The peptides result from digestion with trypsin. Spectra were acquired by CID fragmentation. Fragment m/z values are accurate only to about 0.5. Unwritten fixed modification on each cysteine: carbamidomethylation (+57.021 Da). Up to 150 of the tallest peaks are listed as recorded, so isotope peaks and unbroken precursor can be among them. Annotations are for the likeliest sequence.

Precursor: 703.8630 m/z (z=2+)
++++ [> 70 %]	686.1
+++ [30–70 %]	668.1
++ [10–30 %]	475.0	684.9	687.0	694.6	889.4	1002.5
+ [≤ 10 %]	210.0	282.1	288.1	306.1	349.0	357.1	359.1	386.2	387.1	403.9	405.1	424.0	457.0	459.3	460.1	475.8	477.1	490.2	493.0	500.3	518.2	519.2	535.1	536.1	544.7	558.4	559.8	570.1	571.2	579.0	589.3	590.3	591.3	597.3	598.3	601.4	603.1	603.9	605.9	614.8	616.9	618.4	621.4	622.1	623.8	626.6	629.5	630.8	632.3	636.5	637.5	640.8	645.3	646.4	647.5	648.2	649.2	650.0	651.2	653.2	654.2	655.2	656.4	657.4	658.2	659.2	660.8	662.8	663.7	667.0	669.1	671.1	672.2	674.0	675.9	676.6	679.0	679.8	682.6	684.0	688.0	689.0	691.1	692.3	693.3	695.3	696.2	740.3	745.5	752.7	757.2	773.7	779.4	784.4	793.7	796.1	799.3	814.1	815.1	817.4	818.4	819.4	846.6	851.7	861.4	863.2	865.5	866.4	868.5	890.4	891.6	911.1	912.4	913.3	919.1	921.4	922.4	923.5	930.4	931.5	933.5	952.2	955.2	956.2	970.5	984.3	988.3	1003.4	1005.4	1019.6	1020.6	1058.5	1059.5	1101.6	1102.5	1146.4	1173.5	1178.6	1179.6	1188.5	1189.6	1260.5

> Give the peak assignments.
- 477.1: y4
- 590.3: y5 +L
- 818.4: y7 +DI
- 889.4: y8 +A
- 1002.5: y9 +L
- 1188.5: y11 +SV
- 668.1: y12^2+ +M(+15.99)
- 518.2: b5
- 589.3: b6 +A
- 817.4: b8 +DI
- 930.4: b9 +L
- 1058.5: b10 +Q
- 1173.5: b11 +D
- 1260.5: b12 +S
- 288.1: b3-H2O
- 387.1: b4-H2O
- 500.3: b5-H2O
- 571.2: b6-H2O
- 686.1: b7-H2O
- 799.3: b8-H2O
- 912.4: b9-H2O
- 694.6: precursor-H2O^2+
- 591.3: y5 isotope
- 687.0: b7-H2O isotope
- 819.4: y7 isotope
- 890.4: y8 isotope
- 931.5: b9 isotope
- 1003.4: y9 isotope
- 1059.5: b10 isotope
- 1189.6: y11 isotope

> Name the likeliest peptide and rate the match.
AM(+15.99)SVLADILQDSK
P(correct): 0.99

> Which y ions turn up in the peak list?
y4, y5, y7, y8, y9, y11 and y12.

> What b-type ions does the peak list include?
b5, b6, b8, b9, b10, b11 and b12.

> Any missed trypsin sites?
No missed cleavages.

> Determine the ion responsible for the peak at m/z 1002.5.
Ion: y9. m/z: 1002.5. Corresponds to the last 9 residues (LADILQDSK), charge 1+.